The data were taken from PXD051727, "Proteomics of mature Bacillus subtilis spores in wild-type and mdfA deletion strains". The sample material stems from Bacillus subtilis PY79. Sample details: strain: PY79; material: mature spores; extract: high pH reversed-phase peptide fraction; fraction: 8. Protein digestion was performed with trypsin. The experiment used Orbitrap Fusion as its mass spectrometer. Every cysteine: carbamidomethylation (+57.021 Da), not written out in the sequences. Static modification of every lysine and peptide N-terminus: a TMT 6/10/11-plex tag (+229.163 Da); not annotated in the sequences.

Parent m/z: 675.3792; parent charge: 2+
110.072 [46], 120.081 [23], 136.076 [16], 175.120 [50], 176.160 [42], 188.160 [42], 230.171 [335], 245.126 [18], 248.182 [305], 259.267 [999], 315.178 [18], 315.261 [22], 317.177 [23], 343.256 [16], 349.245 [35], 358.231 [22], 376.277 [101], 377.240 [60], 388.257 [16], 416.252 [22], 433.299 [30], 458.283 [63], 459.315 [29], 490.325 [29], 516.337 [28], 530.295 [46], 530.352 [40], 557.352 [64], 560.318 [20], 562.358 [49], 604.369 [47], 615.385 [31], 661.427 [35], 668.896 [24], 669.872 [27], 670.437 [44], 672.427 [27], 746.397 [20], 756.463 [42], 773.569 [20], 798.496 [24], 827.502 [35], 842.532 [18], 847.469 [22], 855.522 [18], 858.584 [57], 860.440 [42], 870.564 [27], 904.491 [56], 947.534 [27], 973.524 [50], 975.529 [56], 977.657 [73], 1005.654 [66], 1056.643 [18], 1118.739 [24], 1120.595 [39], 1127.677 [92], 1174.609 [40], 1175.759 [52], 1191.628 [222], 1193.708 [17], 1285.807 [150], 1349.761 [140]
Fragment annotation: 230.171 is cleaved tag, 1349.761 is p, 377.240 is b1, 975.529 is b7, 904.491 is b6, 175.120 is y1, 973.524 is y9, 604.369 is b3, 860.440 is y8, 349.245 is a1, 490.325 is b2, 947.534 is a7, 120.081 is Imm-F, 847.469 is b5, 560.318 is y6, 746.397 is y7, 245.126 is y2-17
Leading candidate: FINWGGAISR [90%]
Theoretical neutral mass: 1348.7455 Da
Error: -1.2 ppm
Explained intensity: 24%
Bond coverage: 8 of 9
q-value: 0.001
Organism: Bacillus subtilis
Precursor neutral mass: 1348.744 Da
Specificity: one end was not made by the enzyme
Order not fixed by the main ion series: I8-S9